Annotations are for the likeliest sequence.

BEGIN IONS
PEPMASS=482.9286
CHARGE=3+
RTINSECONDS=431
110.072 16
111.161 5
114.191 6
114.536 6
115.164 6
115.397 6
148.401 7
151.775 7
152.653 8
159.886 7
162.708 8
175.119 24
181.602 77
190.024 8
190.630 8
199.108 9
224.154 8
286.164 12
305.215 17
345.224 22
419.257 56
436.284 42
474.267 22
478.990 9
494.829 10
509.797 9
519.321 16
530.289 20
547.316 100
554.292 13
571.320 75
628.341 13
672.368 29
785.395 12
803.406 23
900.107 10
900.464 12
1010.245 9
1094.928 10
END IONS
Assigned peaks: 175.12 -> y1, 345.22 -> y3, 474.27 -> y4, 571.32 -> y5, 286.16 -> y5^2+, 672.37 -> y6, 803.41 -> y7, 900.46 -> y8, 419.26 -> b1, 547.32 -> b2, 554.29 -> y5-NH3, 785.40 -> y7-H2O, 530.29 -> b2-NH3, 519.32 -> a2, 199.11 -> internal TP, 305.22 -> whole tag
Potential peptides:
1. [+304.2071]-NQPMTPEAVR: secure
Modified residues: a TMTpro tag on the N-terminus; Formula: C55[13C]7H104N16[15N]2O19S; Theoretical neutral mass: 1445.7621 Da; Precursor error: +1.3 ppm; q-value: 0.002; Protein match: Peroxisomal multifunctional enzyme type 2 (Hsd17b4, P51660); Measured neutral mass: 1445.764 Da

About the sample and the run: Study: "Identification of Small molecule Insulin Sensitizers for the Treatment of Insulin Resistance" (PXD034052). Organism(s): Mus musculus. Sample conditions: multiplex: pooled TMTpro-16plex channels of mixed experimental conditions. Proteolysis: trypsin. Precursors were fragmented using HCD; instrument: Orbitrap Eclipse.